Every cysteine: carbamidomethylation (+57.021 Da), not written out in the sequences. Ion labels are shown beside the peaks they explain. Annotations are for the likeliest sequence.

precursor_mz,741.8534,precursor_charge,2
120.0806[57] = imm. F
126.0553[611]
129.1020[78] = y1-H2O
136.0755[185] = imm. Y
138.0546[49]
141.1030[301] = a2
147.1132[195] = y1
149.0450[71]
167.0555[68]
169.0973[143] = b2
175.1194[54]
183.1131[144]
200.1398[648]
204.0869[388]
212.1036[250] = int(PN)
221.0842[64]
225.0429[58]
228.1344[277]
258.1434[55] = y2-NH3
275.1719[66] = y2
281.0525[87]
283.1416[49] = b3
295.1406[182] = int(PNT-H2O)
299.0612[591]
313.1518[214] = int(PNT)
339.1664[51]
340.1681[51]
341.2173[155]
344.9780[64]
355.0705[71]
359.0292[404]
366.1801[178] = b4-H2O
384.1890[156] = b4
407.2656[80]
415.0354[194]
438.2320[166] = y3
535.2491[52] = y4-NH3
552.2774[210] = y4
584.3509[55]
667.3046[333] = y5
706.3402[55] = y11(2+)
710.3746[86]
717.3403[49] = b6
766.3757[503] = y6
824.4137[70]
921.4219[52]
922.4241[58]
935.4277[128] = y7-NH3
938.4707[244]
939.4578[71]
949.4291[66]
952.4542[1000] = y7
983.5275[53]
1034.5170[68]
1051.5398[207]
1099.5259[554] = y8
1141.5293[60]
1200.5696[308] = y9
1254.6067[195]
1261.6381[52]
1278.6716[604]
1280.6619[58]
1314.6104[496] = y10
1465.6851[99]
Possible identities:
1. APNTFWVDNYQK (secure, 99%)
Molecular formula: C69H95N17O20
Monoisotopic mass: 1481.6939 Da
Precursor error: -1.1 ppm
Bond coverage: 11 of 11
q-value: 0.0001
Protein match: Exosome complex component RRP40 (LOC113501751, A0A7E5WF35)
Protein positions: 52-63
Organism: Trichoplusia ni
Precursor neutral mass: 1481.692 Da

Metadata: Species listed for the study: Spodoptera frugiperda and Trichoplusia ni. Digest: trypsin. These are deconvoluted peaks, so an ion of higher charge, the precursor included, can appear at its 1+ m/z.